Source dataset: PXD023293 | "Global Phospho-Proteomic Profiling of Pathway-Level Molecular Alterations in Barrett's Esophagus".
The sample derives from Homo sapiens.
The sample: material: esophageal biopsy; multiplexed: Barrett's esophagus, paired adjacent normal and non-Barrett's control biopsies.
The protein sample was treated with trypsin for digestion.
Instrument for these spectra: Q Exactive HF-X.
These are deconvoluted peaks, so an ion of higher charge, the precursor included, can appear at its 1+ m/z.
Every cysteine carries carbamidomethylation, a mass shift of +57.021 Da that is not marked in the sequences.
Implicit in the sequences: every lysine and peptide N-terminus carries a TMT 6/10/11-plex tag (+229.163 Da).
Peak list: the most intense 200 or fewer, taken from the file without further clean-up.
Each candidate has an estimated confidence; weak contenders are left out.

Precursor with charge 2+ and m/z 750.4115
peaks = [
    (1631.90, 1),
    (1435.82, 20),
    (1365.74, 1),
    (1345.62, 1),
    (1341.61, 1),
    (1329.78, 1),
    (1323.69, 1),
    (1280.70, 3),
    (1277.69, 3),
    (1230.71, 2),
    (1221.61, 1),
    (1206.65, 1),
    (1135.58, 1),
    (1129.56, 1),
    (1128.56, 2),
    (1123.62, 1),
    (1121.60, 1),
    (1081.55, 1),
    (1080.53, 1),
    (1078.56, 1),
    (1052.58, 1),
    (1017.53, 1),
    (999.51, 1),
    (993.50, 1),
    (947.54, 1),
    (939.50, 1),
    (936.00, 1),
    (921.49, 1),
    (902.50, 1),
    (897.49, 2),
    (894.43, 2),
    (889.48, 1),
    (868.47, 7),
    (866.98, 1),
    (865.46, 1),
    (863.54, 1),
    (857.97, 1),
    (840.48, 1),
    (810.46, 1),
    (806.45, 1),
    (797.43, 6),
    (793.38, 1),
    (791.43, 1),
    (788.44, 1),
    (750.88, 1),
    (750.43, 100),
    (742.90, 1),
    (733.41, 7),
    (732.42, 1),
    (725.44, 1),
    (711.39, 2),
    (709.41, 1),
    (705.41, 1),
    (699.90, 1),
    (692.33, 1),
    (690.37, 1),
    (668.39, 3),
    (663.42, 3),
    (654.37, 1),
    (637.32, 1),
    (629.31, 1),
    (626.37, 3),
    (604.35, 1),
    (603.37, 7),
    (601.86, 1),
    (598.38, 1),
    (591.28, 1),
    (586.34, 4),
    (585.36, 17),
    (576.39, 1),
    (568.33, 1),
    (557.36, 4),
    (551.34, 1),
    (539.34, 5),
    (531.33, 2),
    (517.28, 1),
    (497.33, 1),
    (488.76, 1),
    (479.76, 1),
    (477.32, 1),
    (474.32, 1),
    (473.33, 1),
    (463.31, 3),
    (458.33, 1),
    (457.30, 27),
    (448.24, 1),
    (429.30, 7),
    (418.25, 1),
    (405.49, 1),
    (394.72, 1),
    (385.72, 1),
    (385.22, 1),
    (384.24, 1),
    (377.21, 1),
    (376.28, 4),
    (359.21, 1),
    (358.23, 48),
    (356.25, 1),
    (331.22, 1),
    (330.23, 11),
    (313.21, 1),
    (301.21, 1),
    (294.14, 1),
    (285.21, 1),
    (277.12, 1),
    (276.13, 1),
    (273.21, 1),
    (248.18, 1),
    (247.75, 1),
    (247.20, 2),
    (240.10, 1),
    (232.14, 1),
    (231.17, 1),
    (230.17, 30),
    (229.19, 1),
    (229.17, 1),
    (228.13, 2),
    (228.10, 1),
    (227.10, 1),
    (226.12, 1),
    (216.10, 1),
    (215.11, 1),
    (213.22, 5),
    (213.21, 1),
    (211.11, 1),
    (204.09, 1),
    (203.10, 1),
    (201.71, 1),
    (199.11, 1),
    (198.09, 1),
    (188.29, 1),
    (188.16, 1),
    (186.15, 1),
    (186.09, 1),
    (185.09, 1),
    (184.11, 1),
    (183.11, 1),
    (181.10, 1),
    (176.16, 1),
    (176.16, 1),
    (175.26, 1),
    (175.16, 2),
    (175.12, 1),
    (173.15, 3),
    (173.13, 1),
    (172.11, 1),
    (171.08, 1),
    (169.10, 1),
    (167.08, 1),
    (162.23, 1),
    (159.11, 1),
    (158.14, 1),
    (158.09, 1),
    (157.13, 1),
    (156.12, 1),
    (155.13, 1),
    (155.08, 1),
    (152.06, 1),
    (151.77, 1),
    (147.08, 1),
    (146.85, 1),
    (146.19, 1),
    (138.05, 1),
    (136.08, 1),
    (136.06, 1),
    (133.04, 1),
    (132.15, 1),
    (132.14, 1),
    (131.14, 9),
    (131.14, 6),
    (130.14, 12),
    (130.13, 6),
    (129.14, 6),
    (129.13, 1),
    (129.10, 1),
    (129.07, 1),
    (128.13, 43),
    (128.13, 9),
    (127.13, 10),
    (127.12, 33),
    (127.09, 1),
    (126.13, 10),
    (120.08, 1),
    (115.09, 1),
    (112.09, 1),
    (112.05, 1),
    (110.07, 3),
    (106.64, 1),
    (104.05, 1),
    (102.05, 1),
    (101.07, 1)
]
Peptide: M[Oxidation]ALEVGDYK - 0.90
Modifications: oxidation on M1
Mass error: -1.5 ppm
Matched intensity: 36%
Bond coverage: 8 of 8
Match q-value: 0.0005
Neutral mass: 1498.808 Da
Peaks accounted for: 128.13 tag reporter | 127.12 tag reporter | 230.17 whole tag | 130.14 tag reporter | 126.13 tag reporter | 127.13 tag reporter | 128.13 tag reporter | 131.14 tag reporter | 130.13 tag reporter | 129.14 tag reporter | 131.14 tag reporter | 539.34 y2 | 376.28 y1 | 626.37 b4-CH4SO | 897.49 b7-CH4SO | 711.39 y4 | 810.46 y5 | 384.24 b2-CH4SO | 725.44 b5-CH4SO | 497.33 b3-CH4SO | 1123.62 y8 | 231.17 whole tag M+1 | 129.13 tag reporter | 939.50 y6 | 1052.58 y7 | 377.21 b1 | 102.05 imm. E | 448.24 b2 | 136.08 imm. Y | 690.37 b4 | 921.49 y6-H2O | 104.05 imm. M | 654.37 y3 | 132.15 tag reporter M+1 | 132.14 tag reporter M+1